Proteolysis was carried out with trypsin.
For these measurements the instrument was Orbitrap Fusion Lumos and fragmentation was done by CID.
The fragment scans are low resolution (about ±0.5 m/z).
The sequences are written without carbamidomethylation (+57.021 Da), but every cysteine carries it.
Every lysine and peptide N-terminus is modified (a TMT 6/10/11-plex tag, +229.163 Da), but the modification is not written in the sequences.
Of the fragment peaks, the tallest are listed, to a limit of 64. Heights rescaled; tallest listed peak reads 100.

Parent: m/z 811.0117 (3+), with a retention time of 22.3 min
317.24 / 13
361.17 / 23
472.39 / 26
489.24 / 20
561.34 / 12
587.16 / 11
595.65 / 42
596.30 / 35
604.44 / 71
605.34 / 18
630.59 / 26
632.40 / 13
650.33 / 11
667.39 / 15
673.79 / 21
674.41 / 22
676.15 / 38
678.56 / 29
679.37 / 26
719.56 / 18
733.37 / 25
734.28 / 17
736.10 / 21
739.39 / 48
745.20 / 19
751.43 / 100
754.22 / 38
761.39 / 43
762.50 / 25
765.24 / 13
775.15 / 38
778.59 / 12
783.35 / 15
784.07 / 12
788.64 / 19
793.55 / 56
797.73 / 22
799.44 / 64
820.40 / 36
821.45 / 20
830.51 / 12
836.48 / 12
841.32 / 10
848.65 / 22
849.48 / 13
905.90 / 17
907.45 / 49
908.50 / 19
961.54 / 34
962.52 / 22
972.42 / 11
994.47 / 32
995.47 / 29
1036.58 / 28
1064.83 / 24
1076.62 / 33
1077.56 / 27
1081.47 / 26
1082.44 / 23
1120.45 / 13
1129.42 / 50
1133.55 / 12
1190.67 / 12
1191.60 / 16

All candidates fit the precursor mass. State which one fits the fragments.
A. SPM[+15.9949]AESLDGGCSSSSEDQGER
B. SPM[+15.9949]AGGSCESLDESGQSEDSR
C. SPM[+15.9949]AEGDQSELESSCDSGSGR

A, that is, SPM[+15.9949]AESLDGGCSSSSEDQGER.

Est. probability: 99%
Interpreted peaks:
* 604.44 = y5
* 1129.42 = b20++
* 907.45 = y8
* 761.39 = b5
* 595.65 = b10++
* 676.15 = b11++
* 820.40 = y7
* 961.54 = b7
* 1076.62 = b8
* 994.47 = y9
* 678.56 = y13++
* 1077.56 = b8 M+1
* 1081.47 = y10
* 733.37 = y6
* 762.50 = b5 M+1
* 1064.83 = b19++
* 361.17 = y3
* 962.52 = b7 M+1
* 736.10 = y14++
* 821.45 = y7 M+1
* 489.24 = y4
* 908.50 = y8 M+1
* 719.56 = b12++
* 605.34 = y5 M+1
* 632.40 = b4
* 317.24 = b1
* 561.34 = b3
* 1190.67 = b10
* 1133.55 = b9